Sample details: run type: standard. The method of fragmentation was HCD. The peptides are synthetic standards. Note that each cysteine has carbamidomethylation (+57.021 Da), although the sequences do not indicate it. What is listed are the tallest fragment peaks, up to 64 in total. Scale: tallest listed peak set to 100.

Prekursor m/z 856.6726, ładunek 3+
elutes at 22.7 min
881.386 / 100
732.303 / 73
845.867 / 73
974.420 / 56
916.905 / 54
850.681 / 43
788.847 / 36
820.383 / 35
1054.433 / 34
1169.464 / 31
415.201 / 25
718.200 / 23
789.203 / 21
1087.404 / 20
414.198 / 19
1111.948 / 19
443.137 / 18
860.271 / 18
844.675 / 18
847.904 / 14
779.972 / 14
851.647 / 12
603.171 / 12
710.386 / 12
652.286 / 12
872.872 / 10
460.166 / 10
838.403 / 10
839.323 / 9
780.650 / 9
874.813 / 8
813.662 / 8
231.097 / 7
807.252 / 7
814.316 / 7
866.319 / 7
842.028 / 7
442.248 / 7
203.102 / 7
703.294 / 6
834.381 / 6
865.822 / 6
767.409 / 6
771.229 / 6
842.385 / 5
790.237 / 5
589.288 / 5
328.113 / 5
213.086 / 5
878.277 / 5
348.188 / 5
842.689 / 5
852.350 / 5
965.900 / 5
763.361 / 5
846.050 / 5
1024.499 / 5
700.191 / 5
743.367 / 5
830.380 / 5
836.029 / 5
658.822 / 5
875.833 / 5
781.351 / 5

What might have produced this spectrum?
1) ETDDCDAANICCHSVGSDNVNSK, 0.99

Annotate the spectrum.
[(881.386, "y16(2+)"), (732.303, "y13(2+)"), (845.867, "y15(2+)"), (974.420, "y18(2+)"), (916.905, "y17(2+)"), (788.847, "y14(2+)"), (820.383, "y8"), (1054.433, "y19(2+)"), (1169.464, "y21(2+)"), (718.200, "b6-18"), (1087.404, "b10-18"), (1111.948, "y20(2+)"), (443.137, "b4-18"), (860.271, "b8-18"), (779.972, "y21(3+)"), (603.171, "b5-18"), (652.286, "y12(2+)"), (872.872, "y16-17(2+)"), (874.813, "b15(2+)"), (813.662, "y22(3+)"), (231.097, "b2"), (807.252, "b7"), (866.319, "b15-18(2+) 13C"), (203.102, "a2"), (865.822, "b15-18(2+)"), (328.113, "b3-18"), (213.086, "b2-18"), (878.277, "b8"), (348.188, "y3"), (965.900, "y18-17(2+)"), (763.361, "y7")]